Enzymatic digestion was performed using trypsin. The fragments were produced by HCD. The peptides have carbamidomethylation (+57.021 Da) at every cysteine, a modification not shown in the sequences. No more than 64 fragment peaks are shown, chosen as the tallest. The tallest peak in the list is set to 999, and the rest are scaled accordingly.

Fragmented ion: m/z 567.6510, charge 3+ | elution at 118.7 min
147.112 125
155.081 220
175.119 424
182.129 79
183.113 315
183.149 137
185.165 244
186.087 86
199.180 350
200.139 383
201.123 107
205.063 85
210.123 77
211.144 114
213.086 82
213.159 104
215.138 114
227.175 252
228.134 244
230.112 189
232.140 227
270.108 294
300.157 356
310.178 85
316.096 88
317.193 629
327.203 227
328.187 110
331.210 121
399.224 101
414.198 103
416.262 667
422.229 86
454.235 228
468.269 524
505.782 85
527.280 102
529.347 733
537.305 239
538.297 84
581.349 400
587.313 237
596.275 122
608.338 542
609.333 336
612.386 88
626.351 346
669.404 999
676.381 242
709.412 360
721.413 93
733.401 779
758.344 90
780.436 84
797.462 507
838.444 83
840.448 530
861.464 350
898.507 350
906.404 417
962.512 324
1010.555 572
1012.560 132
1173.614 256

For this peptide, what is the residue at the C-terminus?
Arginine, i.e. R.

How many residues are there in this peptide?
Its length is 16 residues.

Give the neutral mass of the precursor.
1699.931 Da, found by subtracting 1.00728 from the m/z and multiplying the difference by 3.

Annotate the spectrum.
| m/z | ion |
|---|---|
| 175.119 | y1 +R |
| 317.193 | y3 +AA |
| 416.262 | y4 +V |
| 529.347 | y5 +L |
| 676.381 | y6 +M(+15.99) |
| 733.401 | y7 +G |
| 861.464 | y8 +Q |
| 962.512 | y9 +T |
| 538.297 | y10++ +I |
| 228.134 | b2 +QV |
| 327.203 | b3 +V |
| 626.351 | b6 +IDA |
| 612.386 | y6-CH4SO |
| 669.404 | y7-CH4SO |
| 797.462 | y8-CH4SO |
| 898.507 | y9-CH4SO |
| 210.123 | b2-H2O |
| 310.178 | b3-NH3 |
| 537.305 | b5-H2O |
| 608.338 | b6-H2O |
| 200.139 | a2 |
| 300.157 | int IDA |
| 328.187 | int VID |
| 399.224 | int VIDA |

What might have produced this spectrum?
1. QVVIDAITQGM(+15.99)LVAAR | 99%

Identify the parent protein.
Transcription termination/antitermination protein NusA (nusA, A0A150WBV4, Bdellovibrio bacteriovorus), residues 25 to 40.

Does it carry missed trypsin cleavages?
It has none.

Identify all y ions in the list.
y1, y3, y4, y5, y6, y7, y8, y9 and y10.